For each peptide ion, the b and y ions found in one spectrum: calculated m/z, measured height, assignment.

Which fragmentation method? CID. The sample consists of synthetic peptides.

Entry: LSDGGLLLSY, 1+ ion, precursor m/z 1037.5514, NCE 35
[924.467, 3] [y9];
[856.477, 47] [b9];
[837.435, 10] [y8];
[769.445, 100] [b8];
[722.408, 3] [y7];
[665.387, 1] [y6];
[656.361, 70] [b7];
[608.365, 3] [y5];
[543.277, 23] [b6];
[495.281, 4] [y4];
[382.197, 2] [y3]

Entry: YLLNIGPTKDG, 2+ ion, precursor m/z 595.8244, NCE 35
[1000.583, 25] [b9];
[914.494, 5] [y9];
[872.488, 9] [b8];
[801.410, 9] [y8];
[771.440, 2] [b7];
[687.367, 58] [y7];
[674.387, 40] [b6];
[617.366, 81] [b5];
[574.283, 100] [y6];
[558.308, 66] [b10++];
[517.262, 43] [y5];
[514.293, 2] [y10++];
[504.282, 56] [b4];
[500.795, 7] [b9++];
[457.751, 2] [y9++];
[420.209, 3] [y4];
[390.239, 1] [b3];
[319.161, 6] [y3];
[191.066, 4] [y2]

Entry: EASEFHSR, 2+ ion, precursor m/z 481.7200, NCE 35
[833.390, 5] [y7];
[788.321, 5] [b7];
[762.353, 9] [y6];
[701.289, 5] [b6];
[675.321, 2] [y5];
[546.278, 9] [y4];
[417.162, 11] [b4];
[399.210, 11] [y3];
[394.664, 5] [b7++];
[381.680, 100] [y6++];
[338.164, 7] [y5++];
[262.151, 7] [y2];
[201.087, 5] [b2];
[175.119, 2] [y1]

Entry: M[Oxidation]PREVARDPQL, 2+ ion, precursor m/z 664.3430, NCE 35
[971.473, 10] [b8];
[927.489, 2] [y8];
[798.447, 1] [y7];
[700.345, 1] [b6];
[629.308, 2] [b5];
[628.341, 3] [y5];
[598.796, 8] [b10++];
[590.825, 1] [y10++];
[542.299, 7] [y9++];
[534.766, 2] [b9++];
[530.239, 2] [b4];
[486.240, 100] [b8++];
[472.240, 1] [y4];
[428.727, 3] [b7++];
[357.213, 12] [y3]

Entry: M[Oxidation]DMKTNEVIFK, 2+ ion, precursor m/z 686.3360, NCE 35
[1225.559, 16] [b10];
[1224.629, 4] [y10];
[1109.602, 15] [y9];
[1078.491, 46] [b9];
[978.562, 30] [y8];
[965.407, 24] [b8];
[866.338, 19] [b7];
[850.467, 62] [y7];
[749.419, 11] [y6];
[737.296, 3] [b6];
[635.376, 5] [y5];
[623.253, 10] [b5];
[613.283, 8] [b10++];
[612.818, 6] [y10++];
[555.305, 100] [y9++];
[539.749, 9] [b9++];
[522.205, 6] [b4];
[506.334, 23] [y4];
[489.785, 5] [y8++];
[483.207, 14] [b8++];
[433.673, 3] [b7++];
[425.737, 5] [y7++];
[407.265, 20] [y3];
[394.110, 23] [b3];
[369.151, 1] [b6++];
[312.130, 4] [b5++];
[294.181, 35] [y2];
[263.070, 11] [b2]

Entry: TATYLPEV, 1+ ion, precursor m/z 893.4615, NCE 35
[776.383, 34] [b7];
[721.377, 6] [y6];
[647.340, 5] [b6];
[620.329, 6] [y5];
[550.287, 100] [b5];
[457.266, 18] [y4];
[437.203, 5] [b4];
[344.182, 87] [y3]